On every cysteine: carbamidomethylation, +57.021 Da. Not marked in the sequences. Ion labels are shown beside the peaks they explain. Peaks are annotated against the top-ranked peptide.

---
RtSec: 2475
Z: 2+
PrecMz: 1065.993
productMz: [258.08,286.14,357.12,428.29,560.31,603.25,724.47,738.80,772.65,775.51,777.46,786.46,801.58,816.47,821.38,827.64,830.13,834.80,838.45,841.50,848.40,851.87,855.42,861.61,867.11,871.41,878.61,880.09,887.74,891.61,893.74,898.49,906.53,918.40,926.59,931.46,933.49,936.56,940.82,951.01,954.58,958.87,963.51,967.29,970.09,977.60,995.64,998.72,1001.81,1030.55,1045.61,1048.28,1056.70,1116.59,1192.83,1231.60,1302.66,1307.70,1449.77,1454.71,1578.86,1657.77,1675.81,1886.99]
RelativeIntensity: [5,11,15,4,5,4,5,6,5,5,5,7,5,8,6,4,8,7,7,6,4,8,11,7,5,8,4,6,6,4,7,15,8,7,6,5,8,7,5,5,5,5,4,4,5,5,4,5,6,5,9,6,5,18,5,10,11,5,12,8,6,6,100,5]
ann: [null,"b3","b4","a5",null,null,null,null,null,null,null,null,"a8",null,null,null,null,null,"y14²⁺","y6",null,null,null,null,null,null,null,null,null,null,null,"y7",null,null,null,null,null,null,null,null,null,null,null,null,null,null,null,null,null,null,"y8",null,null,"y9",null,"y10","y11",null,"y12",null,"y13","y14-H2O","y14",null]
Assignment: VADAVPEFADAFGFEEFNR, 99%
PTMs: none | Theoretical neutral mass: 2129.9694 Da | Explained intensity: 45% | Bond coverage: 11 of 18 | Observed mass: 2129.971 Da

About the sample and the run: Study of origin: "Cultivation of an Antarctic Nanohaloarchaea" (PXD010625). Sample details: run type: fraction series; organism: Candidatus Nanohaloarchaeum antarcticus with Halorubrum lacusprofundi (enrichment co-culture); material: cells (whole cell protein extract); extract: SDS-PAGE gel slice, in-gel trypsin digest; fraction: gel slice 95-175 kDa. Proteolysis: trypsin. Mass spectrometer used: Orbitrap Fusion Lumos. Fragment masses are of low resolution, good to about 0.5 m/z.